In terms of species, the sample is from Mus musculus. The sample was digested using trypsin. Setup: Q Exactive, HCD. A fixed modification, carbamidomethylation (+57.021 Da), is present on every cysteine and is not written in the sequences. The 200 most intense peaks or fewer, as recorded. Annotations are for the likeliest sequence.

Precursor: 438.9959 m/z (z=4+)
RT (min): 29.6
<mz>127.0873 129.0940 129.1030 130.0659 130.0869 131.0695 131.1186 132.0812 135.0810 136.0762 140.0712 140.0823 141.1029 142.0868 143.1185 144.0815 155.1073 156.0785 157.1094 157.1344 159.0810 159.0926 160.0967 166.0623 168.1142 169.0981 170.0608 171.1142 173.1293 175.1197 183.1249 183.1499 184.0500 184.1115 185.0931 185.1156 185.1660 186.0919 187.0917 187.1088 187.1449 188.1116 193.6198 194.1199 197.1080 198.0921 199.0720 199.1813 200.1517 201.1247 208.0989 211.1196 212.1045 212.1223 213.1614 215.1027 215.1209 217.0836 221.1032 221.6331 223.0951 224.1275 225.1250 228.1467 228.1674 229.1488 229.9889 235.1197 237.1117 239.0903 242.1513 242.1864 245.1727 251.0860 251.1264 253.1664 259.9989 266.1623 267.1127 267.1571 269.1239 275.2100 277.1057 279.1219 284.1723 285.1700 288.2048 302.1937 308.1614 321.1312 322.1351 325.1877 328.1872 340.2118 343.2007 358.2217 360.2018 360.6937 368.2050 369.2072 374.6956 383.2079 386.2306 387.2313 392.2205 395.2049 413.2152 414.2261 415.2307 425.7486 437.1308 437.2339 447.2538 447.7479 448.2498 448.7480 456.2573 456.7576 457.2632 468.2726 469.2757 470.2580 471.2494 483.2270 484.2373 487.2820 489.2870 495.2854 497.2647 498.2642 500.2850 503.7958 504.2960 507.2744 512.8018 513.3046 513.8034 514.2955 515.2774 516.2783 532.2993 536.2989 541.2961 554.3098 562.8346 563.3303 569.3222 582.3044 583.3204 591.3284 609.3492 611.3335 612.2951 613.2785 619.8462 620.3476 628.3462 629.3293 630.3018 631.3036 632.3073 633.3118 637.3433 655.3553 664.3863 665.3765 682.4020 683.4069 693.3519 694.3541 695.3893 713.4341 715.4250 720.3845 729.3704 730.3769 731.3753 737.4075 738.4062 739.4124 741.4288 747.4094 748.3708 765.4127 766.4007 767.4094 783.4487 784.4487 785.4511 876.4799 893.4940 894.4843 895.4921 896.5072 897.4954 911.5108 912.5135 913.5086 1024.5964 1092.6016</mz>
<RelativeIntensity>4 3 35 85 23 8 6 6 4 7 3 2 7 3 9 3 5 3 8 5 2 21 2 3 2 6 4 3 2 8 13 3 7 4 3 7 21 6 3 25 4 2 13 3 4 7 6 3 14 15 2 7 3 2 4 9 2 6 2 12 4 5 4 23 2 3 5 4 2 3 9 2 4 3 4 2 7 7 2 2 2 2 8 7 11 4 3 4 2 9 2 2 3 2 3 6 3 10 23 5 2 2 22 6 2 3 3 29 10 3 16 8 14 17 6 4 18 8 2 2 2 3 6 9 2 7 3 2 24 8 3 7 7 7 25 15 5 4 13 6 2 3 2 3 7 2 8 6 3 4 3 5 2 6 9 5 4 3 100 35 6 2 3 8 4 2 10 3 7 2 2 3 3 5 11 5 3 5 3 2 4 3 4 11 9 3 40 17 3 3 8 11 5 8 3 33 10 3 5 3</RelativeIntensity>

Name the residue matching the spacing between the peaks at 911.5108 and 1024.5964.
The spacing comes out at 113.0856. That corresponds to leucine or isoleucine (L/I), residue mass 113.0841.

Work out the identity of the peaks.
y2 +HK	284.1723
y3 +E	413.2152
y4 +R	569.3222
y5 +L	682.4020
y6 +T	783.4487
y7 +Q	911.5108
y7(2+)	456.2573
y8 +I	1024.5964
y8(2+)	512.8018
y10(2+) +DV	619.8462
y11(3+) +T	447.2538
b2 +RA	228.1467
b3 +W	414.2261
b4 +T	515.2774
b5 +D	630.3018
b6 +V	729.3704
y1-18	129.1030
y1-17	130.0869
y2-18	266.1623
y3-18	395.2049
y5-18	664.3863
y5-17	665.3765
y7-18	893.4940
y7-17	894.4843
y7-17(2+)	447.7479
y8-18(2+)	503.7958
y10-17(2+)	611.3335
b2-17	211.1196
b4-18	497.2647
b5-18	612.2951
b5-17	613.2785
a2	200.1517
a3	386.2306
a4	487.2820
internal VI-28	185.1660
internal DV-28	187.1088
internal TD-18	199.0720
internal VI	213.1614
internal DV	215.1027
internal TD	217.0836
internal IQ	242.1513
internal IQT-18	325.1877
internal DVI	328.1872
internal IQT	343.2007
internal TLRE	500.2850
internal LREH	536.2989
W immonium	159.0926
W immonium M+1	160.0967
internal DV-28 M+1	188.1116
b2-17 M+1	212.1223
b2 M+1	229.1488
a3 M+1	387.2313
b3 M+1	415.2307
y7-17(2+) M+1	448.2498
y7-17(2+) M+2	448.7480
y7(2+) M+1	456.7576
y7(2+) M+2	457.2632
b4-18 M+1	498.2642
y8-18(2+) M+1	504.2960
y8(2+) M+1	513.3046
y8(2+) M+2	513.8034
b4 M+1	516.2783
y10(2+) M+1	620.3476
b5 M+1	631.3036
b5 M+2	632.3073
b5 M+3	633.3118
y5 M+1	683.4069
b6 M+1	730.3769
b6 M+2	731.3753
y6 M+1	784.4487
y6 M+2	785.4511
y7-17 M+1	895.4921
y7 M+1	912.5135
y7 M+2	913.5086

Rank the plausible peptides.
- RAWTDVIQTLREHK (confidence 0.99)

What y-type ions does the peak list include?
y2, y3, y4, y5, y6, y7, y8, y10 and y11.

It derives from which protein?
LINE-1 retrotransposable element ORF1 protein (Lire1, P11260), residues 284 to 297 (other genes whose proteins hold it: 8).

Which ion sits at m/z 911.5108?
m/z 911.5108 is labelled y7, which refers to the last 7 residues (QTLREHK), charge 1+.

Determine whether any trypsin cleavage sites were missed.
The peptide has 2, after R1 and R11.